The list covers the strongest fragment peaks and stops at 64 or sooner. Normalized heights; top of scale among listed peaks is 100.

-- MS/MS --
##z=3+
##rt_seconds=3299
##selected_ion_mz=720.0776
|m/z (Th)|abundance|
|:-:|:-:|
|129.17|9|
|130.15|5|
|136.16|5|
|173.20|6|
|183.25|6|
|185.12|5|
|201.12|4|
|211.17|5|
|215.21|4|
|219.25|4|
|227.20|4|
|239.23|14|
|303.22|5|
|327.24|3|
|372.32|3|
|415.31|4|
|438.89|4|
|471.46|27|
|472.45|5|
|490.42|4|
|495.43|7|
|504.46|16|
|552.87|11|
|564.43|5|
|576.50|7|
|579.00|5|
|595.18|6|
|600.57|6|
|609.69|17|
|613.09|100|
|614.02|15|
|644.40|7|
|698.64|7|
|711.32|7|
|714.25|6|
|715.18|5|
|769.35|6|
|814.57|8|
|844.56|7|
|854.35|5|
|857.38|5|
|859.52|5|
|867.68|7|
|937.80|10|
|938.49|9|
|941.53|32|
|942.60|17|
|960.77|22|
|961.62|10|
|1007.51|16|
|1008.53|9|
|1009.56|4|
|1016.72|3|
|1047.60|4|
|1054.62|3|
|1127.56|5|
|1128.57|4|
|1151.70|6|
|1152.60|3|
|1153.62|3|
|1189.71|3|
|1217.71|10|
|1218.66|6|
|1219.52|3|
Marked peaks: 303.22 y2 +RK, 644.40 y5 +LLD, 372.32 y6++ +V, 844.56 y7 +T, 941.53 y8 +P, 471.46 y8++, 1054.62 y9 +L, 1151.70 y10 +P, 576.50 y10++, 960.77 y17++, 239.23 b2 +TH, 1007.51 b9, 504.46 b9++, 552.87 b10++ +P, 1217.71 b11 +L, 609.69 b11++, 814.57 b15++, 129.17 y1-H2O, 859.52 b8-NH3, 211.17 a2, 942.60 y8 isotope, 1008.53 b9 isotope, 1152.60 y10 isotope, 1218.66 b11 isotope
Best hit: THPRPSISMPLPTVLLDRK
Conf.: secure, 99%
Other candidates: none in contention
PTMs: none | Elemental formula: C96H164N28O26S | Monoisotopic mass: 2157.2092 Da | Error: +0.8 ppm | Share of listed intensity explained: 46% | Source protein: DmX-like protein 2 (Dmxl2, Q8BPN8) | Position in protein: 476-494 | Species: Mus musculus | Observed mass: 2157.211 Da | Order not fixed by the main ion series: T1-H2, P3-M9, L16-D17, R18-K19

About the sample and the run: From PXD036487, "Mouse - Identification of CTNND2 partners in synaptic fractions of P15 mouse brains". This one is from Mus musculus. The sample: strain: Swiss; material: brain synaptic membrane fraction; time: postnatal day 15. Protein digestion was performed with trypsin. The spectra come from Orbitrap Fusion, and fragmentation was by HCD. Fragment masses are of low resolution, good to about 0.5 m/z.